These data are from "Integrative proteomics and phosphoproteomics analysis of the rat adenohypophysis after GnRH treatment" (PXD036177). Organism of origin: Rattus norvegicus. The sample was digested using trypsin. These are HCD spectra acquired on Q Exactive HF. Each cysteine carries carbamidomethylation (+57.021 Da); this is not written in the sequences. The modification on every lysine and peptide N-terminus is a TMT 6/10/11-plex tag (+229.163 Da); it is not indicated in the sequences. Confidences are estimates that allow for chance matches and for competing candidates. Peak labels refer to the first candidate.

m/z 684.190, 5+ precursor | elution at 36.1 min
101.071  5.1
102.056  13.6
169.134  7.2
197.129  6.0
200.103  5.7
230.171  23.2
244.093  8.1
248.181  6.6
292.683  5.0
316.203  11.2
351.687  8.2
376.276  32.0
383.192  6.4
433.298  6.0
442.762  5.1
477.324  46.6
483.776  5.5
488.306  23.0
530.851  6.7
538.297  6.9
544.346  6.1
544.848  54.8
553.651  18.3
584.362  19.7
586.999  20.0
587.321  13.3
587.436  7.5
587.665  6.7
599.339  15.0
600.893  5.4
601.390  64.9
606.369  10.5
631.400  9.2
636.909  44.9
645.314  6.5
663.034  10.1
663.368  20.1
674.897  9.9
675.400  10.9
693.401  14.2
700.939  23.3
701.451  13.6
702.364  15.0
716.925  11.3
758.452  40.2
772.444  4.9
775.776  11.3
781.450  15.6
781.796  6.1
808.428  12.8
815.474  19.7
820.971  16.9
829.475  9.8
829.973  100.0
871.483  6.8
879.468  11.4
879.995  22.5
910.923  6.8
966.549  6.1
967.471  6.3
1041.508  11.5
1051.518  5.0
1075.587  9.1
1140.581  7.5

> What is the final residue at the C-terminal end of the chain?
Lysine, K.

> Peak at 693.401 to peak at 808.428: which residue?
Taking the difference yields 115.027, in agreement with aspartate (D), residue mass 115.027.

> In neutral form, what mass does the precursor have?
Taking the proton mass 1.00728 off the m/z and then multiplying by 5 gives 3415.914 Da.

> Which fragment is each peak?
376.276	y1 +K
477.324	y2 +T
606.369	y3 +E
693.401	y4 +S
808.428	y5 +D
879.468	y6 +A
1075.587	y8 +PV
538.297	y8++
716.925	y9++ +K
781.450	y10++ +E
829.973	y11++ +P
553.651	y11+++
488.306	b4++
544.848	b5++ +L
601.390	b6++ +I
636.909	b7++ +A
700.939	b8++ +Q
758.452	b9++ +D
815.474	b10++ +N
879.995	b11++ +E
772.444	y10-H2O++
820.971	y11-H2O++
871.483	b11-NH3++
169.134	internal PV-CO
197.129	internal PV
200.103	internal AQ
244.093	internal QD
383.192	internal PVAD
584.362	internal PEK
101.071	imm. Q
102.056	imm. E
230.171	tag ion

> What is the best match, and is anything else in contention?
KPYQLIAQDNEPEKPVADSETK, near certain

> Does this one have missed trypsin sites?
No missed cleavages.

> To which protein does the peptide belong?
Excitatory amino acid transporter 1 (Slc1a3, P24942), residues 521 to 542.

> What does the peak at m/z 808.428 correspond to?
The peak at m/z 808.428 is the ion y5, which here means the last 5 residues (DSETK), charge 1+.